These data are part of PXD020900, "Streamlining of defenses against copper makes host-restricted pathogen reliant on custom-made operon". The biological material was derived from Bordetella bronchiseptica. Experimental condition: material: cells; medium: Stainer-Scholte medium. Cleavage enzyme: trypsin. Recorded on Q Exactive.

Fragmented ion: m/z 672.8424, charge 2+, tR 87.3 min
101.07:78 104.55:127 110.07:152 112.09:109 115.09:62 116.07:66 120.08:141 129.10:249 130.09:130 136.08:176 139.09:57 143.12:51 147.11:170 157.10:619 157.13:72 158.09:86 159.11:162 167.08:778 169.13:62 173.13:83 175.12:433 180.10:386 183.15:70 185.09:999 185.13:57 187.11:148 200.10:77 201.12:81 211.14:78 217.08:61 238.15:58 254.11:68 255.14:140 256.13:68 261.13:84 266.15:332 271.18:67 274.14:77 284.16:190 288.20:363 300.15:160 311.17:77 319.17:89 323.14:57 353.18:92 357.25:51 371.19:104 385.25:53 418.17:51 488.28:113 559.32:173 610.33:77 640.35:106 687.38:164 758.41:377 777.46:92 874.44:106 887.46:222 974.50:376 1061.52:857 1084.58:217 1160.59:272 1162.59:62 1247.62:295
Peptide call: PSVSSEAQAAELR [0.99]
Precursor mass error: +1.6 ppm
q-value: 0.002
Taxon: Bordetella bronchiseptica
What each peak is:
101.07 78 Imm-Q
104.55 127 unknown
110.07 152 unknown
112.09 109 Imm-R-NH3
115.09 62 unknown
116.07 66 unknown
120.08 141 unknown
129.10 249 unknown
130.09 130 unknown
136.08 176 unknown
139.09 57 unknown
143.12 51 unknown
147.11 170 unknown
157.10 619 a2
157.13 72 unknown
158.09 86 y1-NH3
159.11 162 internal SV-CO
167.08 778 b2-H2O
169.13 62 unknown
173.13 83 unknown
175.12 433 y1
180.10 386 unknown
183.15 70 unknown
185.09 999 b2
185.13 57 unknown
187.11 148 internal SV
200.10 77 internal AQ
201.12 81 unknown
211.14 78 unknown
217.08 61 internal SE
238.15 58 unknown
254.11 68 unknown
255.14 140 unknown
256.13 68 internal SVS-H2O
261.13 84 unknown
266.15 332 b3-H2O
271.18 67 y2-NH3
274.14 77 internal SVS
284.16 190 b3
288.20 363 y2
300.15 160 unknown
311.17 77 unknown
319.17 89 unknown
323.14 57 unknown
353.18 92 b4-H2O
357.25 51 unknown
371.19 104 b4
385.25 53 unknown
418.17 51 unknown
488.28 113 y4
559.32 173 y5
610.33 77 unknown
640.35 106 unknown
687.38 164 y6
758.41 377 y7
777.46 92 unknown
874.44 106 unknown
887.46 222 y8
974.50 376 y9
1061.52 857 y10
1084.58 217 unknown
1160.59 272 y11
1162.59 62 unknown
1247.62 295 y12